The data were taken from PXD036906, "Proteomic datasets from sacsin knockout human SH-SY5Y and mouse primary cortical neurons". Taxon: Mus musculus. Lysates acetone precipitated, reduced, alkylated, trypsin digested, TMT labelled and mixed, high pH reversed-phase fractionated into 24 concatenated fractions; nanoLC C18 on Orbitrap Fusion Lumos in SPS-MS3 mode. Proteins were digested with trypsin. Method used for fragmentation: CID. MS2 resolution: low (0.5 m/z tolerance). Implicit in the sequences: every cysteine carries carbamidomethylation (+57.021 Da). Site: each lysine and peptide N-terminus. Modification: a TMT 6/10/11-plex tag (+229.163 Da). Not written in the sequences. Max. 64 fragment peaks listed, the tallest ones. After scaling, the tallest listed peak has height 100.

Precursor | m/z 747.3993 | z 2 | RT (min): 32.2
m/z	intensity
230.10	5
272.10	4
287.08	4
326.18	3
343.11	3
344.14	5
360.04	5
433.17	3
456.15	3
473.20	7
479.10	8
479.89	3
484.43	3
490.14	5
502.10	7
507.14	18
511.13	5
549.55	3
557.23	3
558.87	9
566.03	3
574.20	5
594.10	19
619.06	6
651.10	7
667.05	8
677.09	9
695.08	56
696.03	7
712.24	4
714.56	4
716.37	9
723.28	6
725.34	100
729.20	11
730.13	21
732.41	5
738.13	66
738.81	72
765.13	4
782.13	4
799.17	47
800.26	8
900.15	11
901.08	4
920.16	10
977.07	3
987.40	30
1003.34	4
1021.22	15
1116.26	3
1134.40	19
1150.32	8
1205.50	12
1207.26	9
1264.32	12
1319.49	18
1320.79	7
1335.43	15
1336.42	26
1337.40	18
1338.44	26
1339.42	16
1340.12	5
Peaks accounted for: 287.08 is b1 | 344.14 is b2 | 360.04 is y3 | 456.15 is y4-NH3 | 473.20 is y4 | 479.10 is a3 | 507.14 is b3 | 566.03 is a4 | 574.20 is y5 | 594.10 is b4 | 667.05 is a5 | 677.09 is b5-H2O | 695.08 is b5 | 696.03 is b5 iso1 | 738.13 is precursor-H2O^2 | 782.13 is y7-NH3 | 799.17 is y7 | 800.26 is y7 iso1 | 900.15 is y8 | 901.08 is y8 iso1 | 920.16 is b7 | 987.40 is y9 | 1003.34 is b8-H2O | 1021.22 is b8 | 1116.26 is b9-H2O | 1134.40 is b9 | 1150.32 is y10 | 1205.50 is b10 | 1207.26 is y11 | 1319.49 is b11
Hits: {"GGYSTPQTLANR": "almost certain, 99%"}
Mods: only the fixed ones | Monoisotopic mass: 1492.7837 Da | Mass error: +0.2 ppm | Explained intensity: 50% | Backbone bonds with an ion: 10 of 11 | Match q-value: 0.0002 | Protein match: Calcium-activated potassium channel subunit alpha-1 (Kcnma1, Q08460) | Neutral mass: 1492.784 Da | Order taken from the database: P6-Q7